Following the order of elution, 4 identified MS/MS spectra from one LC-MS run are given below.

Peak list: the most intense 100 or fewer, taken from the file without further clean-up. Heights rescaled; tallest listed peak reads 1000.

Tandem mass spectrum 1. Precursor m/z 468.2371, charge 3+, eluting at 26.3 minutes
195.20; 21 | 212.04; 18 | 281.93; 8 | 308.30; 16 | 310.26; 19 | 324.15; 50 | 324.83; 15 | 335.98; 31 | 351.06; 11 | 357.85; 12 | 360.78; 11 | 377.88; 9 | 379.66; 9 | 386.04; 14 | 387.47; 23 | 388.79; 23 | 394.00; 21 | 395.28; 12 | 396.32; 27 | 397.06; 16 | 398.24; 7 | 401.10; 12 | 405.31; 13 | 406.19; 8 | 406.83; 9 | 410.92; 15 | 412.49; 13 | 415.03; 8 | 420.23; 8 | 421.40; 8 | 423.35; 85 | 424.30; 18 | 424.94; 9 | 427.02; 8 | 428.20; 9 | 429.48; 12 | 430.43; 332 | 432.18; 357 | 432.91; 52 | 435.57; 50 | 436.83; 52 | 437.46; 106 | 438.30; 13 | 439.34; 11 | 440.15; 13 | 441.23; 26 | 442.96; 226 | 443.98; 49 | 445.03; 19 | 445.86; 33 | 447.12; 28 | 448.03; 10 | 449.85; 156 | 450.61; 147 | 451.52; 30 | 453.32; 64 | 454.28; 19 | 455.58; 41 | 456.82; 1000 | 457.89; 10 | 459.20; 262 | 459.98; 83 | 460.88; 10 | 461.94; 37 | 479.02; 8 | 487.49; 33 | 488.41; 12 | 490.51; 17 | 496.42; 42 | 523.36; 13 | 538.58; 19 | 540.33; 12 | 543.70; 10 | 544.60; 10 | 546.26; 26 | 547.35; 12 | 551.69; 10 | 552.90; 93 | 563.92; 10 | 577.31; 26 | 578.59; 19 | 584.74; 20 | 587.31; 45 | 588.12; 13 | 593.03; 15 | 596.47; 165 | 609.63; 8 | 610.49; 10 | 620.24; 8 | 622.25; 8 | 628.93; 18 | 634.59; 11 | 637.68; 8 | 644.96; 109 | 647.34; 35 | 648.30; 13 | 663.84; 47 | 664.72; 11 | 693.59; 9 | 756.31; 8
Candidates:
1. NPSLQSETVHYK - secure
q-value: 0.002
Residues whose order the peaks leave open: H10-K12
Annotation: 388.79 -> y6^2, 423.35 -> y7-H2O^2, 430.43 -> y11^3, 432.18 -> y7^2, 447.12 -> y3, 448.03 -> y3 M+1, 496.42 -> y8^2, 546.26 -> y4, 547.35 -> y4 M+1, 552.90 -> y9^2, 596.47 -> y10^2, 644.96 -> y11^2, 647.34 -> y5, 648.30 -> y5 M+1

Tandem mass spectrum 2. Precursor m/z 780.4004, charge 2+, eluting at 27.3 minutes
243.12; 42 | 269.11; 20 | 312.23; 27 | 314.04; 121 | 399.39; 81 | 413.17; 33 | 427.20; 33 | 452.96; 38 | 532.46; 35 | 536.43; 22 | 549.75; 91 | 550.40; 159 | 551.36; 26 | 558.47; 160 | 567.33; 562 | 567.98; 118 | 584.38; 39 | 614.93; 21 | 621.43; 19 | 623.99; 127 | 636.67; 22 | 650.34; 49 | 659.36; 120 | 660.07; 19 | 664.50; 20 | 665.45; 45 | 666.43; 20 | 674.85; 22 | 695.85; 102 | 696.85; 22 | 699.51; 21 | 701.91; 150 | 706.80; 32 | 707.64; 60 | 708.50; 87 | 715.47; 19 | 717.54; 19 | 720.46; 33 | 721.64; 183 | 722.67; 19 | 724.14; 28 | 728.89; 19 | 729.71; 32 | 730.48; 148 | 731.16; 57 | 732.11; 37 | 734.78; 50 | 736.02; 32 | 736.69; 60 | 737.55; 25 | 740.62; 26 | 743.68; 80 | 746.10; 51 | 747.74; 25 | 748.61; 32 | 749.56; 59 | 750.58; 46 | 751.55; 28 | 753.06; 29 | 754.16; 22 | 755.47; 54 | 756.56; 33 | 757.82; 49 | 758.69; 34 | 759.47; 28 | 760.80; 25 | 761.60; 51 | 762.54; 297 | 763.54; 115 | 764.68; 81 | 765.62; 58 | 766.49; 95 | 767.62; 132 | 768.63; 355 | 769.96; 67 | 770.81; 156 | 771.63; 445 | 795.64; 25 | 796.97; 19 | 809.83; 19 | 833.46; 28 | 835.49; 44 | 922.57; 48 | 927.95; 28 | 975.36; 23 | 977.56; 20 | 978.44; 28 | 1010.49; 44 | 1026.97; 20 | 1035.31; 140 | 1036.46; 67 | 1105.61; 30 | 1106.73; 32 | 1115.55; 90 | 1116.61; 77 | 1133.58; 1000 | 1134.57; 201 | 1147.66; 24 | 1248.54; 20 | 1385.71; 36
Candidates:
1. LEAIPNSGLDHTHR - secure
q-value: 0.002
Residues whose order the peaks leave open: L1-E2, P5-N6, G8-L9
Annotation: 243.12 -> b2, 312.23 -> y2, 314.04 -> b3, 399.39 -> a4, 413.17 -> y3, 427.20 -> b4, 550.40 -> y4, 551.36 -> y4 M+1, 558.47 -> y10-H2O^2, 567.33 -> y10^2, 621.43 -> b6-NH3, 623.99 -> y11^2, 659.36 -> y12^2, 665.45 -> y5, 666.43 -> y5 M+1, 708.50 -> b7-NH3, 771.63 -> precursor-H2O^2, 835.49 -> y7, 922.57 -> y8, 1010.49 -> b10, 1115.55 -> y10-H2O, 1133.58 -> y10, 1134.57 -> y10 M+1, 1147.66 -> b11, 1248.54 -> b12, 1385.71 -> b13

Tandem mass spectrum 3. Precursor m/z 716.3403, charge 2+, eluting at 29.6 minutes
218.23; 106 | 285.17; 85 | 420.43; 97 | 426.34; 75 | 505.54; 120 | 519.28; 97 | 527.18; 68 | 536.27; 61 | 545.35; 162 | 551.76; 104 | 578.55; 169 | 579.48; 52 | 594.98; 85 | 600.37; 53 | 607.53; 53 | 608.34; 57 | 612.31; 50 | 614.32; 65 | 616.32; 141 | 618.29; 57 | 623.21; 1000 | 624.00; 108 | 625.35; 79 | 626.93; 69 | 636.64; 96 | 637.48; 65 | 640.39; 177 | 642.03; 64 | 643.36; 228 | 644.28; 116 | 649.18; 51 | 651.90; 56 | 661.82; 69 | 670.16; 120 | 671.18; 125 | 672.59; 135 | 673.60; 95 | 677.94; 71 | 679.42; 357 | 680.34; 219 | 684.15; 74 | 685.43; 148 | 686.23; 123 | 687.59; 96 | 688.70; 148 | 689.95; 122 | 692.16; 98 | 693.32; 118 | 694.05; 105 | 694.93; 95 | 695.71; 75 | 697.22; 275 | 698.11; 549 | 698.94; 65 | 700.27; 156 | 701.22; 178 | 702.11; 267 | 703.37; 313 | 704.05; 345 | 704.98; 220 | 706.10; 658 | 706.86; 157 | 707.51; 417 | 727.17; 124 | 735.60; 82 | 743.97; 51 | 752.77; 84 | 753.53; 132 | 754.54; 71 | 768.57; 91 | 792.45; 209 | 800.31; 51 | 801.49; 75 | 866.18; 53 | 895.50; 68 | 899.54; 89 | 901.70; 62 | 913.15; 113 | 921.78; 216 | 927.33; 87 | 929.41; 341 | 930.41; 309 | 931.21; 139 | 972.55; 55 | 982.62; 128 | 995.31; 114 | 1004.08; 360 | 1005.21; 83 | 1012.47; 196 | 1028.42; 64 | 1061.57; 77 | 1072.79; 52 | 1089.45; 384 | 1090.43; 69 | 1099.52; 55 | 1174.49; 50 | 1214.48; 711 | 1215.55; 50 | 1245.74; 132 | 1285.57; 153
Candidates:
1. SVGVC(+57.02)HLC(+57.02)VSDAK - secure
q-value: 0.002
Residues whose order the peaks leave open: S1-V2
Annotation: 218.23 -> y2, 519.28 -> y5, 545.35 -> y9^2, 594.98 -> y10^2, 612.31 -> a6, 623.21 -> y11^2, 640.39 -> b6, 679.42 -> y6, 707.51 -> precursor-H2O^2, 792.45 -> y7, 895.50 -> b8-H2O, 929.41 -> y8, 1012.47 -> b9, 1089.45 -> y9, 1090.43 -> y9 M+1, 1099.52 -> b10, 1214.48 -> b11, 1215.55 -> b11 M+1, 1285.57 -> b12

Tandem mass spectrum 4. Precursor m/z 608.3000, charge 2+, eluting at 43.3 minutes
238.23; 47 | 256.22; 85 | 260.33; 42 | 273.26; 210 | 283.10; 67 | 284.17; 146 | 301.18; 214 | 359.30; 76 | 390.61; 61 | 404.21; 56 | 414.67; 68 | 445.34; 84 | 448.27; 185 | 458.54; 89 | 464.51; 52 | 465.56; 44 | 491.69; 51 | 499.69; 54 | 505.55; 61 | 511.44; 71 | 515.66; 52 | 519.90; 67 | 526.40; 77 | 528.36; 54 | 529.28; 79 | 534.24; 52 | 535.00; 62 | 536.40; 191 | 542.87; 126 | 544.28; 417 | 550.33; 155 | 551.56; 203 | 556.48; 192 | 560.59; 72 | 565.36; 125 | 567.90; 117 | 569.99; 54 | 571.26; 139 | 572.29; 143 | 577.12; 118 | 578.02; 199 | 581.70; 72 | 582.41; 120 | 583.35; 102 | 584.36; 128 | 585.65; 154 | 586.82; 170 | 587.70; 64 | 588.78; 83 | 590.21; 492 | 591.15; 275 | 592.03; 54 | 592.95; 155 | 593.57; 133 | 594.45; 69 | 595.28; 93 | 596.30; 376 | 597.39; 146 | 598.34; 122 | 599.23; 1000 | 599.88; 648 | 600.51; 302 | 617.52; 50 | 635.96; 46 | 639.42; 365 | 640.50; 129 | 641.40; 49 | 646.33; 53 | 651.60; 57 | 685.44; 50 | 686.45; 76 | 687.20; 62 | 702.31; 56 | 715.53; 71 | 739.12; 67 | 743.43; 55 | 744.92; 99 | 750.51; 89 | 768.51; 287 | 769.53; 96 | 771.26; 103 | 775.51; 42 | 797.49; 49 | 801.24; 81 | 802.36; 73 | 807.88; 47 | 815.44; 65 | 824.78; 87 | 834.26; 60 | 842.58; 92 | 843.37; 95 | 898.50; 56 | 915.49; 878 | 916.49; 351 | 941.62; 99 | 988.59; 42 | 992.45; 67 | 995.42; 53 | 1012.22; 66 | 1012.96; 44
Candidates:
1. NWFEGHGLAGK - secure
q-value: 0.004
Residues whose order the peaks leave open: G7-L8, A9-K11
Annotation: 273.26 -> a2, 283.10 -> b2-H2O, 284.17 -> b2-NH3, 301.18 -> b2, 445.34 -> y5, 448.27 -> b3, 458.54 -> y9^2, 551.56 -> y10^2, 565.36 -> y6-NH3, 582.41 -> y6, 599.23 -> precursor-H2O^2, 639.42 -> y7, 640.50 -> y7 M+1, 768.51 -> y8, 769.53 -> y8 M+1, 771.26 -> b6, 898.50 -> y9-NH3, 915.49 -> y9, 916.49 -> y9 M+1, 941.62 -> b8, 995.42 -> b9-NH3

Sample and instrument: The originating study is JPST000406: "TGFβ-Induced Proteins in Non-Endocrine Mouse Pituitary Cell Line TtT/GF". Organism of origin: Mus musculus. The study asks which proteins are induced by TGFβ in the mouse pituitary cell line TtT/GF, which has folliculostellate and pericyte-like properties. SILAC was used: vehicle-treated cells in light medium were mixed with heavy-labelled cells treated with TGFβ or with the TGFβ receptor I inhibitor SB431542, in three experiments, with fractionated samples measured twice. The digesting enzyme was trypsin. Measurements were performed with LTQ Orbitrap as the instrument. The fragment scans are low resolution (about ±0.5 m/z).